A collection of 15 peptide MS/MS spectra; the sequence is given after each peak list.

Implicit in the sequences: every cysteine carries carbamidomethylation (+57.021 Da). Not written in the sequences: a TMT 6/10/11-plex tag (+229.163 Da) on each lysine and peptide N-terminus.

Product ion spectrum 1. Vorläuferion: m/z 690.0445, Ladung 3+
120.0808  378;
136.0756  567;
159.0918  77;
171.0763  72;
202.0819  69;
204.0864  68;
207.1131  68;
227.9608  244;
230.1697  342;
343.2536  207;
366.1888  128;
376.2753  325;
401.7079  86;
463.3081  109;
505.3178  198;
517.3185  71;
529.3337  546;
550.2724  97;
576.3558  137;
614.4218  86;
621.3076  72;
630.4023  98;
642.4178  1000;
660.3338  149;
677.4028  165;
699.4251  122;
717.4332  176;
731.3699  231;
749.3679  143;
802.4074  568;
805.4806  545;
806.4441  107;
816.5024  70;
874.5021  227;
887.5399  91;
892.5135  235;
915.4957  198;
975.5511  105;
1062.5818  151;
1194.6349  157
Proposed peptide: CGNVAAILSFETAEK
Assignment confidence: 99%
Runners-up: -
Modifications: only the fixed ones
Mass error: +2.0 ppm
Protein match: Serine/threonine-protein phosphatase 6 catalytic subunit (PpV, Q27884)
Marked peaks:
| m/z | ion |
|---|---|
| 120.0808 | imm. F |
| 230.1697 | intact tag |
| 376.2753 | y(1) |
| 505.3178 | y(2) |
| 576.3558 | y(3) |
| 660.3338 | b(4) |
| 677.4028 | y(4) |
| 731.3699 | b(5) |
| 802.4074 | b(6) |
| 806.4441 | y(5) |
| 915.4957 | b(7) |

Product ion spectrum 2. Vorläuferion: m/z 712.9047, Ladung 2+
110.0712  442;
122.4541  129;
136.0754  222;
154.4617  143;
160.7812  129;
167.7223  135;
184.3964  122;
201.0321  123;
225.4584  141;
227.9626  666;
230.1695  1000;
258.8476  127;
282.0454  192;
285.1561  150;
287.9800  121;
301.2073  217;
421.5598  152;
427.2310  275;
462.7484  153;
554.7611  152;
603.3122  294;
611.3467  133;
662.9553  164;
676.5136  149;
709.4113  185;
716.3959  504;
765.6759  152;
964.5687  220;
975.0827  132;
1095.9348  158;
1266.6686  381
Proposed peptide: ACAAIHAVNLR
Assignment confidence: 99%
Runners-up: -
Modifications: only the fixed ones
Mass error: +1.9 ppm
Protein match: Protein flightless-1 (fliI, Q24020)
Marked peaks:
| m/z | ion |
|---|---|
| 110.0712 | imm. H |
| 230.1695 | intact tag |
| 285.1561 | AVN internal |
| 301.2073 | b(1) |
| 427.2310 | b(6)++ |
| 462.7484 | b(7)++ |
| 603.3122 | b(4) |
| 709.4113 | y(6) |
| 716.3959 | b(5) |
| 964.5687 | y(9) |

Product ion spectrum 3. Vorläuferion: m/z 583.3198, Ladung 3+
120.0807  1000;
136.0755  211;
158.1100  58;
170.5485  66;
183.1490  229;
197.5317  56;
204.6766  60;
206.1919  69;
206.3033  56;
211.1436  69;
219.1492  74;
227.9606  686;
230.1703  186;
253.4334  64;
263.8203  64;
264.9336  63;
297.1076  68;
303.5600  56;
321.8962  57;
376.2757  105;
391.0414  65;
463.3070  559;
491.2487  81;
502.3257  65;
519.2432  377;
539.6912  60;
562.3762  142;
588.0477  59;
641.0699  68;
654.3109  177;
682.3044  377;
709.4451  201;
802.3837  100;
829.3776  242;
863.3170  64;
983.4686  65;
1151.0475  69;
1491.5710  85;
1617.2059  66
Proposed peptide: ECYFPIFVSK
Assignment confidence: 99%
Runners-up: -
Modifications: only the fixed ones
Mass error: -2.6 ppm
Marked peaks:
| m/z | ion |
|---|---|
| 120.0807 | imm. F |
| 136.0755 | imm. Y |
| 183.1490 | PI-CO internal |
| 211.1436 | PI internal |
| 230.1703 | intact tag |
| 376.2757 | y(1) |
| 463.3070 | y(2) |
| 491.2487 | a(2) |
| 519.2432 | b(2) |
| 562.3762 | y(3) |
| 654.3109 | a(3) |
| 682.3044 | b(3) |
| 709.4451 | y(4) |
| 829.3776 | b(4) |

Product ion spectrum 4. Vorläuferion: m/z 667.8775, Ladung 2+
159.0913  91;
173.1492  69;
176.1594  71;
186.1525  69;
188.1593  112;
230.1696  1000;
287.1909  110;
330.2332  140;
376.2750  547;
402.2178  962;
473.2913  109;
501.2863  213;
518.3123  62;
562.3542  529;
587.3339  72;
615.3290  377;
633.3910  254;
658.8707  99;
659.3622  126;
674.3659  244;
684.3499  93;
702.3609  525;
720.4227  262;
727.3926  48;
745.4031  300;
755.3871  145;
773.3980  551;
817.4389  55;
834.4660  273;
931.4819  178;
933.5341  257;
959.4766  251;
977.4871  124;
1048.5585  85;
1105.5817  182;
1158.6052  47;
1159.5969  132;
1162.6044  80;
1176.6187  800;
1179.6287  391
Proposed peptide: GDVNSAWK
Assignment confidence: 99%
Runners-up: -
Modifications: only the fixed ones
Mass error: +0.6 ppm
Protein match: LD24793p (Ref1, Q9V3E7)
Marked peaks:
| m/z | ion |
|---|---|
| 159.0913 | imm. W |
| 230.1696 | intact tag |
| 287.1909 | b(1) |
| 376.2750 | y(1) |
| 402.2178 | b(2) |
| 473.2913 | a(3) |
| 501.2863 | b(3) |
| 562.3542 | y(2) |
| 587.3339 | a(4) |
| 615.3290 | b(4) |
| 633.3910 | y(3) |
| 658.8707 | precursor-H2O++ |
| 659.3622 | precursor-NH3++ |
| 674.3659 | a(5) |
| 684.3499 | b(5)-H2O |
| 702.3609 | b(5) |
| 720.4227 | y(4) |
| 745.4031 | a(6) |
| 755.3871 | b(6)-H2O |
| 773.3980 | b(6) |
| 817.4389 | y(5)-NH3 |
| 834.4660 | y(5) |
| 931.4819 | a(7) |
| 933.5341 | y(6) |
| 959.4766 | b(7) |
| 1048.5585 | y(7) |

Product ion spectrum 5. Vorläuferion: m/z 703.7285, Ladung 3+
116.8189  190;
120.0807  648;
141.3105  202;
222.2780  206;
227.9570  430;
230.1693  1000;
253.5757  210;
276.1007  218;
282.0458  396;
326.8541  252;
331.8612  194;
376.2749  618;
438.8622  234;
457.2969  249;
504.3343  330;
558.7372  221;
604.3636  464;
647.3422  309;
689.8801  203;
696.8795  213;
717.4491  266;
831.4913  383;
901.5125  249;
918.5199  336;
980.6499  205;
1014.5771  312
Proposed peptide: INFLNSIIADM(+15.99)QQK
Assignment confidence: 99%
Runners-up: -
Modifications: oxidation on M11
Mass error: -3.3 ppm
Protein match: Restin homolog (CLIP-190, Q9VJE5)
Marked peaks:
| m/z | ion |
|---|---|
| 120.0807 | imm. F |
| 230.1693 | intact tag |
| 276.1007 | M(+15.99)Q internal |
| 376.2749 | y(1) |
| 457.2969 | b(2) |
| 504.3343 | y(2) |
| 604.3636 | b(3) |
| 717.4491 | b(4) |
| 831.4913 | b(5) |
| 918.5199 | b(6) |
| 1014.5771 | b(7)-NH3 |

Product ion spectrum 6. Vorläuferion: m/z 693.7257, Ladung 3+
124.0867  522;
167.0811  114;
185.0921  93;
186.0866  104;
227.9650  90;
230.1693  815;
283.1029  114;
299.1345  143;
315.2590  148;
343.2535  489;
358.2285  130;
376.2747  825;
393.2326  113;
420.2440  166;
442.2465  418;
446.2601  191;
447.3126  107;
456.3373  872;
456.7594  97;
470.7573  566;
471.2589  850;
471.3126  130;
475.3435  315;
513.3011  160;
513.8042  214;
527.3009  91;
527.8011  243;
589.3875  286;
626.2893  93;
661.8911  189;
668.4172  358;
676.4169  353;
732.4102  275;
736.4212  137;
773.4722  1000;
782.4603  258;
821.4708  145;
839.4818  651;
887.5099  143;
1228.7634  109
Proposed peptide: IIPDNGPAGQNPSNVK
Assignment confidence: 99%
Runners-up: -
Modifications: only the fixed ones
Mass error: +1.3 ppm
Protein match: 2-oxoglutarate dehydrogenase, mitochondrial (Ogdh1, A8JNU6)
Marked peaks:
| m/z | ion |
|---|---|
| 167.0811 | PS-H2O internal |
| 185.0921 | PS internal |
| 186.0866 | GQ internal |
| 230.1693 | intact tag |
| 299.1345 | NPS internal |
| 315.2590 | a(1) |
| 343.2535 | b(1) |
| 376.2747 | y(1) |
| 456.3373 | b(2) |
| 475.3435 | y(2) |
| 589.3875 | y(3) |
| 668.4172 | b(4) |
| 676.4169 | y(4) |
| 773.4722 | y(5) |
| 782.4603 | b(5) |
| 821.4708 | b(6)-H2O |
| 839.4818 | b(6) |
| 887.5099 | y(6) |

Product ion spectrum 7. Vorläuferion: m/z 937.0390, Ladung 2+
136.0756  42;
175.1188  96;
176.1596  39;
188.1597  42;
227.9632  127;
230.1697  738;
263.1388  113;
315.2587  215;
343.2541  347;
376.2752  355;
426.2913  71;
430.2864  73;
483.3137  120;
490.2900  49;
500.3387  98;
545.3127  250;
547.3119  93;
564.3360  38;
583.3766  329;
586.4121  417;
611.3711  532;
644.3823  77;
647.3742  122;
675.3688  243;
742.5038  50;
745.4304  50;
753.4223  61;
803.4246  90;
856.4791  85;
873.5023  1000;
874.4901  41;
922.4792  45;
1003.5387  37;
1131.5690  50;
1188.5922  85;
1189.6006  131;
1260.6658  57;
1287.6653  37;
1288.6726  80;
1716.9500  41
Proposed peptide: ISDVTQEEGVPLK
Assignment confidence: 99%
Runners-up: -
Modifications: only the fixed ones
Mass error: +1.3 ppm
Protein match: GH05102p (CT10168, Q9VR44)
Marked peaks:
| m/z | ion |
|---|---|
| 230.1697 | intact tag |
| 315.2587 | a(1) |
| 343.2541 | b(1) |
| 376.2752 | y(1) |
| 430.2864 | b(2) |
| 545.3127 | b(3) |
| 586.4121 | y(3) |
| 644.3823 | b(4) |
| 742.5038 | y(5) |
| 745.4304 | b(5) |
| 1131.5690 | b(8) |
| 1188.5922 | b(9) |
| 1287.6653 | b(10) |

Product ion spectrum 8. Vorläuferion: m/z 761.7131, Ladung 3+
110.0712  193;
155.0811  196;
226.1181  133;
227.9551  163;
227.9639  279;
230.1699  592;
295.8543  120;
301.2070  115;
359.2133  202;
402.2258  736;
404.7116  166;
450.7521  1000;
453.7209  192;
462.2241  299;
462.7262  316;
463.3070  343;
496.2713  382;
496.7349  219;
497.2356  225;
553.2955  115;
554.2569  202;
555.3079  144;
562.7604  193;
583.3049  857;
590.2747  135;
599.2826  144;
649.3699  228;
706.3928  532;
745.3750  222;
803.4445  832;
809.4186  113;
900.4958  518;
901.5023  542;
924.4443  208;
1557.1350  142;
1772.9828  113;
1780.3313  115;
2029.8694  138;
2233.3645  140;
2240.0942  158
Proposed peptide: EHSPQDSNASTPPGGESK
Assignment confidence: 99%
Runners-up: -
Modifications: only the fixed ones
Mass error: -0.3 ppm
Marked peaks:
| m/z | ion |
|---|---|
| 110.0712 | imm. H |
| 155.0811 | PG internal |
| 226.1181 | PQ internal |
| 230.1699 | intact tag |
| 359.2133 | b(1) |
| 402.2258 | y(6)++ |
| 404.7116 | b(5)++ |
| 450.7521 | y(7)++ |
| 462.2241 | b(6)++ |
| 462.7262 | b(6)++ iso1 |
| 463.3070 | y(2) |
| 496.2713 | b(2) |
| 496.7349 | b(7)-H2O++ |
| 497.2356 | b(7)-H2O++ iso1 |
| 555.3079 | a(3) |
| 562.7604 | b(8)++ |
| 583.3049 | b(3) |
| 649.3699 | y(4) |
| 706.3928 | y(5) |
| 803.4445 | y(6) |
| 900.4958 | y(7) |
| 901.5023 | y(7) iso1 |

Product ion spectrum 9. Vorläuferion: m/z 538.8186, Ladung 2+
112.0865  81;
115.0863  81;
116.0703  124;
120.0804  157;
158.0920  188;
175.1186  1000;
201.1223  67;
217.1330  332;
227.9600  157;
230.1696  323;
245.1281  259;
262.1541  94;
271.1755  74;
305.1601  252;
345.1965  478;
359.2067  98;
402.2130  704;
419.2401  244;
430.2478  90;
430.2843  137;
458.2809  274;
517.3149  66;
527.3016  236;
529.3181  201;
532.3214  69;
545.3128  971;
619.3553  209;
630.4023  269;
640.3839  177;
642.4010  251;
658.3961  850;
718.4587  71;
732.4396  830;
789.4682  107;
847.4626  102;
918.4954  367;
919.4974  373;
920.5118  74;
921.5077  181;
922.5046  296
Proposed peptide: DISLPFR
Assignment confidence: 99%
Runners-up: -
Modifications: only the fixed ones
Mass error: -0.2 ppm
Protein match: Adaptor protein complex 2, mu subunit, isoform A (AP-2mu, O62530)
Marked peaks:
| m/z | ion |
|---|---|
| 112.0865 | imm. R-NH3 |
| 120.0804 | imm. F |
| 158.0920 | y(1)-NH3 |
| 175.1186 | y(1) |
| 201.1223 | IS internal |
| 217.1330 | PF-CO internal |
| 230.1696 | intact tag |
| 245.1281 | PF internal |
| 305.1601 | y(2)-NH3 |
| 345.1965 | b(1) |
| 402.2130 | y(3)-NH3 |
| 419.2401 | y(3) |
| 430.2843 | a(2) |
| 458.2809 | b(2) |
| 517.3149 | a(3) |
| 527.3016 | b(3)-H2O |
| 532.3214 | y(4) |
| 545.3128 | b(3) |
| 619.3553 | y(5) |
| 630.4023 | a(4) |
| 640.3839 | b(4)-H2O |
| 658.3961 | b(4) |
| 732.4396 | y(6) |

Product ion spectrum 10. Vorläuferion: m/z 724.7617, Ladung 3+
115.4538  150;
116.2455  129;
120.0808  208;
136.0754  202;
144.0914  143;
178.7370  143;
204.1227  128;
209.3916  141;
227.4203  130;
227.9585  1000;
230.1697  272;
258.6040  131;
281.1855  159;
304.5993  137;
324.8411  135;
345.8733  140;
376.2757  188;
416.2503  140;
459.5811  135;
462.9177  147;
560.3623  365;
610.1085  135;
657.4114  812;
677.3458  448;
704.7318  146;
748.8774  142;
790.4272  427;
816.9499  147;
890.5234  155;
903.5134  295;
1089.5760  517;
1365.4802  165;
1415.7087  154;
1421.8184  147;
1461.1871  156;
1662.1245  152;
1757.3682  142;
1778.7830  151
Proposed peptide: FNADLLADLLSIPPSK
Assignment confidence: 90%
Runners-up: -
Modifications: only the fixed ones
Mass error: +1.2 ppm
Protein match: AT31531p (Liprin-beta, Q9VU88)
Marked peaks:
| m/z | ion |
|---|---|
| 120.0808 | imm. F |
| 230.1697 | intact tag |
| 376.2757 | y(1) |
| 560.3623 | y(3) |
| 657.4114 | y(4) |
| 677.3458 | b(4) |
| 790.4272 | b(5) |
| 903.5134 | b(6) |
| 1089.5760 | b(8) |

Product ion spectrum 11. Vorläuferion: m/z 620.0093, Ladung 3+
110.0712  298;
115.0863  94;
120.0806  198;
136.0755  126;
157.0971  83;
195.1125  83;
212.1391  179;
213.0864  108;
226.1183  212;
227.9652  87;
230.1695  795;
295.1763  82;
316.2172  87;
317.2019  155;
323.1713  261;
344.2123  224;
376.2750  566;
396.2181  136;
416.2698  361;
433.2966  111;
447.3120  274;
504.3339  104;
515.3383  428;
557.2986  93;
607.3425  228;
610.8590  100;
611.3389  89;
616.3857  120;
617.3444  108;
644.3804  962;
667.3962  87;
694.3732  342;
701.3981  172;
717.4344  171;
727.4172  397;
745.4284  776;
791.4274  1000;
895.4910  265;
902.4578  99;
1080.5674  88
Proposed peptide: SVVETPPQPSCAK
Assignment confidence: 99%
Runners-up: -
Modifications: only the fixed ones
Mass error: -0.6 ppm
Protein match: Dumpy, isoform Q (dpy, M9PB30)
Marked peaks:
| m/z | ion |
|---|---|
| 195.1125 | PP internal |
| 226.1183 | PQ internal |
| 230.1695 | intact tag |
| 317.2019 | b(1) |
| 323.1713 | PPQ internal |
| 376.2750 | y(1) |
| 396.2181 | y(5)++ |
| 416.2698 | b(2) |
| 447.3120 | y(2) |
| 515.3383 | b(3) |
| 557.2986 | y(8)++ |
| 607.3425 | y(3) |
| 616.3857 | a(4) |
| 644.3804 | b(4) |
| 694.3732 | y(4) |
| 717.4344 | a(5) |
| 727.4172 | b(5)-H2O |
| 745.4284 | b(5) |
| 791.4274 | y(5) |
| 902.4578 | y(6)-NH3 |

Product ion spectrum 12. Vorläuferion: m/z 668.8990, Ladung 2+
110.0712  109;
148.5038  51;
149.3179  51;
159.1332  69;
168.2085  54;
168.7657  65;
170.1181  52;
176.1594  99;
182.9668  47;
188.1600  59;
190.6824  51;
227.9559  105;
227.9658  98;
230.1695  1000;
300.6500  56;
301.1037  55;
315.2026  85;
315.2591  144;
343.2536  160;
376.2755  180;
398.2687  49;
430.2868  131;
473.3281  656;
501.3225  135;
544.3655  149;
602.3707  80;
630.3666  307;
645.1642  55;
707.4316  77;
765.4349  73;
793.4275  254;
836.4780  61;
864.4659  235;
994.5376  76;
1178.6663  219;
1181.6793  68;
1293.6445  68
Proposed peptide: LSAEYAPK
Assignment confidence: 99%
Runners-up: -
Modifications: only the fixed ones
Mass error: +2.3 ppm
Protein match: Tweedlealpha (Twdlalpha, Q8IR08)
Marked peaks:
| m/z | ion |
|---|---|
| 230.1695 | intact tag |
| 315.2591 | a(1) |
| 343.2536 | b(1) |
| 376.2755 | y(1) |
| 430.2868 | b(2) |
| 473.3281 | y(2) |
| 501.3225 | b(3) |
| 544.3655 | y(3) |
| 602.3707 | a(4) |
| 630.3666 | b(4) |
| 707.4316 | y(4) |
| 765.4349 | a(5) |
| 793.4275 | b(5) |
| 836.4780 | y(5) |
| 864.4659 | b(6) |
| 994.5376 | y(7) |

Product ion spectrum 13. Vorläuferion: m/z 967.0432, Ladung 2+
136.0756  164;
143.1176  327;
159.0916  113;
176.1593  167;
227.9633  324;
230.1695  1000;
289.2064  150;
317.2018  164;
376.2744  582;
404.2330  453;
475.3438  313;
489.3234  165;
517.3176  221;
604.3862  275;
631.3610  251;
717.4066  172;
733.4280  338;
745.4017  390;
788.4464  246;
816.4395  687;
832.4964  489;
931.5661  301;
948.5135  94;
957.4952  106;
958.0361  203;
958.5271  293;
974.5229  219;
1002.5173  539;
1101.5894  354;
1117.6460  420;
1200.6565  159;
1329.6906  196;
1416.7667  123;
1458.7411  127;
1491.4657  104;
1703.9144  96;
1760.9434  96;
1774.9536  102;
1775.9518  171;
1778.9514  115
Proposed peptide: SSINNAWVVEEVK
Assignment confidence: 99%
Runners-up: -
Modifications: only the fixed ones
Mass error: -0.2 ppm
Protein match: Ribosomal RNA processing protein 1 homolog (Nnp-1, Q9VJZ7)
Marked peaks:
| m/z | ion |
|---|---|
| 159.0916 | imm. W |
| 230.1695 | intact tag |
| 289.2064 | a(1) |
| 317.2018 | b(1) |
| 376.2744 | y(1) |
| 404.2330 | b(2) |
| 475.3438 | y(2) |
| 489.3234 | a(3) |
| 517.3176 | b(3) |
| 604.3862 | y(3) |
| 631.3610 | b(4) |
| 717.4066 | a(5) |
| 733.4280 | y(4) |
| 745.4017 | b(5) |
| 788.4464 | a(6) |
| 816.4395 | b(6) |
| 832.4964 | y(5) |
| 931.5661 | y(6) |
| 958.0361 | precursor-H2O++ |
| 958.5271 | precursor-NH3++ |
| 974.5229 | a(7) |
| 1002.5173 | b(7) |
| 1101.5894 | b(8) |
| 1117.6460 | y(7) |
| 1200.6565 | b(9) |
| 1329.6906 | b(10) |
| 1416.7667 | y(10) |
| 1458.7411 | b(11) |

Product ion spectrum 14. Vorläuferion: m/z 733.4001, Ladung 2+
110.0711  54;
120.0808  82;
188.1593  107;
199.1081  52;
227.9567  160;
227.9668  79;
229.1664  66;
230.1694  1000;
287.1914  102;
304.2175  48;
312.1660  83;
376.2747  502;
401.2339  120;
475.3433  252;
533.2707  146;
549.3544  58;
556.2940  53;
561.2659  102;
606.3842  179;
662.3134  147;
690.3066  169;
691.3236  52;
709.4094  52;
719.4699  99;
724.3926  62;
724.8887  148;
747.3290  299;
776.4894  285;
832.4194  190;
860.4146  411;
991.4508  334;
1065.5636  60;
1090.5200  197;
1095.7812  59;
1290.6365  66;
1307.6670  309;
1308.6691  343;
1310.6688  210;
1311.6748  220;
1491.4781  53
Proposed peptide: GNCEGLMVK
Assignment confidence: 99%
Runners-up: -
Modifications: only the fixed ones
Mass error: +1.5 ppm
Protein match: DNA ligase 1 (DNAlig1, Q9W1H4)
Marked peaks:
| m/z | ion |
|---|---|
| 230.1694 | intact tag |
| 287.1914 | b(1) |
| 376.2747 | y(1) |
| 401.2339 | b(2) |
| 475.3433 | y(2) |
| 533.2707 | a(3) |
| 561.2659 | b(3) |
| 606.3842 | y(3) |
| 662.3134 | a(4) |
| 690.3066 | b(4) |
| 719.4699 | y(4) |
| 724.3926 | precursor-H2O++ |
| 724.8887 | precursor-NH3++ |
| 747.3290 | b(5) |
| 776.4894 | y(5) |
| 832.4194 | a(6) |
| 860.4146 | b(6) |
| 991.4508 | b(7) |
| 1065.5636 | y(7) |
| 1090.5200 | b(8) |

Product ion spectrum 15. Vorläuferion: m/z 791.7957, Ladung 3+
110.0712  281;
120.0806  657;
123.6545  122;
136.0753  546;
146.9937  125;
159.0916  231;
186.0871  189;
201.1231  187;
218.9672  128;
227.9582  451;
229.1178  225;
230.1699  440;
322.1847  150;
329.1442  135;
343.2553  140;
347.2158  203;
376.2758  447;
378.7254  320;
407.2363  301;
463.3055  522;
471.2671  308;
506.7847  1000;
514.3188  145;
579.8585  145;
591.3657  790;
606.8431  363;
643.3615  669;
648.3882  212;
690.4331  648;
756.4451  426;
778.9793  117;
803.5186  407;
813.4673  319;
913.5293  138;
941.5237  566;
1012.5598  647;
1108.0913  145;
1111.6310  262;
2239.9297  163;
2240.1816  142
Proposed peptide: AVNELGQAVTSASLIVQSK
Assignment confidence: 99%
Runners-up: -
Modifications: only the fixed ones
Mass error: -1.2 ppm
Protein match: Titin (sls, Q9I7U4)
Marked peaks:
| m/z | ion |
|---|---|
| 186.0871 | GQ internal |
| 201.1231 | VT internal |
| 230.1699 | intact tag |
| 376.2758 | y(1) |
| 463.3055 | y(2) |
| 514.3188 | b(3) |
| 591.3657 | y(3) |
| 643.3615 | b(4) |
| 690.4331 | y(4) |
| 756.4451 | b(5) |
| 803.5186 | y(5) |
| 813.4673 | b(6) |
| 913.5293 | a(7) |
| 941.5237 | b(7) |
| 1012.5598 | b(8) |
| 1111.6310 | b(9) |

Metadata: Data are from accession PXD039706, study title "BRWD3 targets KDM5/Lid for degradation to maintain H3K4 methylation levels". The origin of the sample is Drosophila melanogaster. Sample details: material: embryos; time: 18-24 h after egg laying; extract: anti-HA immunoprecipitation; mixed conditions: BRWD3-HA IP and Oregon-R control IP, 3 replicates each. Protein cleavage by trypsin. Measured on Orbitrap Fusion (HCD).